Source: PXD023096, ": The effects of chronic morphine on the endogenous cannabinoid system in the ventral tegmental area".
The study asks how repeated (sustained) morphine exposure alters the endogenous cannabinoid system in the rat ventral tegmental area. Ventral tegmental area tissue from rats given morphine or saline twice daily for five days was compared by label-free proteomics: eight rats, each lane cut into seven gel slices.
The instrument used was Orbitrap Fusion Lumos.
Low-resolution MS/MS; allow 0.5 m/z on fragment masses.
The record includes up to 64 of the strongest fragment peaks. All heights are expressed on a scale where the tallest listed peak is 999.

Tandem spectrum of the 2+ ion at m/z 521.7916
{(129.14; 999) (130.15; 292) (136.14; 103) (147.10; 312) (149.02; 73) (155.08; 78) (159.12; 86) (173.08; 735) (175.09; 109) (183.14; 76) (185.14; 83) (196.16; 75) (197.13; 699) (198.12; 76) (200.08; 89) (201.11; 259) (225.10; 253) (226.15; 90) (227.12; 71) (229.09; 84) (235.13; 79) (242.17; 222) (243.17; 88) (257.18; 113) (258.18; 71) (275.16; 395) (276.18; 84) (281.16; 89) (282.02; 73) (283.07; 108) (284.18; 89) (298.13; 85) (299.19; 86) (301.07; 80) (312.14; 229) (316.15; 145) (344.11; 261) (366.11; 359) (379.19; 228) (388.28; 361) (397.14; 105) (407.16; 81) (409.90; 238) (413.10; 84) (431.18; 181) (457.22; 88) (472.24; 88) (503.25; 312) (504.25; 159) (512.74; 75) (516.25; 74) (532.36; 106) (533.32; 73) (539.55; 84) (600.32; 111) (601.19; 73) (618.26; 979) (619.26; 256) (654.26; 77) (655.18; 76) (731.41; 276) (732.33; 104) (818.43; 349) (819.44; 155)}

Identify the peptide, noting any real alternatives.
(-17.03)-QLSLDDLKK
Probability correct: 99%

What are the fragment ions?
- 129.14: y1-H2O
- 618.26: y5
- 197.13: a2
- 275.16: y2
- 388.28: y3
- 366.11: y6 2+
- 818.43: y7
- 147.10: y1
- 503.25: y4
- 731.41: y6
- 619.26: y5 13C
- 225.10: b2
- 409.90: y7 2+
- 312.14: b3
- 819.44: y7 13C
- 257.18: y2-H2O
- 600.32: y5-H2O
- 732.33: y6 13C
- 407.16: b4-H2O
- 512.74: precursor-H2O 2+

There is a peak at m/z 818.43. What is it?
It is y7 at m/z 818.43: the last 7 residues (SLDDLKK), charge 1+.

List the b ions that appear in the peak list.
b2 and b3.